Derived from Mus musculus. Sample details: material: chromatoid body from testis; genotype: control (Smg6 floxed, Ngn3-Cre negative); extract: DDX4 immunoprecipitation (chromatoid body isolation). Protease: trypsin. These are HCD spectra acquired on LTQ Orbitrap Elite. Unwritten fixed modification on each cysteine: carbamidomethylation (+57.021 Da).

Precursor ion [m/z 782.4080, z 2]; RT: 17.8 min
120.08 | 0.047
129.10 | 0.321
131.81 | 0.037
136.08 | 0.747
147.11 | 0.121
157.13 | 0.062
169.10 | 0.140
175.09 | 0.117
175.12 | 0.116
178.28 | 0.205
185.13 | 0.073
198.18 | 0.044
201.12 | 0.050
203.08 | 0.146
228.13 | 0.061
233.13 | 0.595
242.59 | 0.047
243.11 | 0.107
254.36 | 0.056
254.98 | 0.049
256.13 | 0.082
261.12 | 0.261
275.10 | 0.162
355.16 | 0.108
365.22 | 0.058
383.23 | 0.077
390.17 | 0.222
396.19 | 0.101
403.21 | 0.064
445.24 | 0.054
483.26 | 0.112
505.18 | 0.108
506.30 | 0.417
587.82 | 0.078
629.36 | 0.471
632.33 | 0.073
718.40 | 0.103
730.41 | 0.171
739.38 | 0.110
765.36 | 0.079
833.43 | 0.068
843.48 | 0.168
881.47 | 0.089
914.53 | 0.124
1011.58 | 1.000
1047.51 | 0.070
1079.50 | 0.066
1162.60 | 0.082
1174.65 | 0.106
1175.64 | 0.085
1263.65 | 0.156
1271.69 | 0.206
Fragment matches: y9+ = 1011.58 | imm. Y = 136.08 | int(YP-CO) = 233.13 | y5+ = 629.36 | y9++ = 506.30 | y1-H2O+ = 129.10 | int(YP) = 261.12 | b3+ = 390.17 | y11+ = 1271.69 | y6+ = 730.41 | y7+ = 843.48 | b2-H2O+ = 275.10 | int(PA) = 169.10 | y8+ = 914.53 | y1+ = 147.11 | int(PEQK) = 483.26 | int(PEQ) = 355.16 | y10+ = 1174.65 | y10++ = 587.82 | int(AL) = 185.13 | int(AL-CO) = 157.13 | int(YPAL) = 445.24
ID: (+42.01)-SYPYPALTPEQKK (99%)
PTMs: acetylation on the N-terminus; Formula: C73H110N16O22; Error: +2.2 ppm; Explained intensity: 69%; Cleavages seen: 8 of 12; From protein: Fructose-bisphosphate aldolase (Aldoart2, A6ZI47); Protein positions: 2-14; Protein's organism: Mus musculus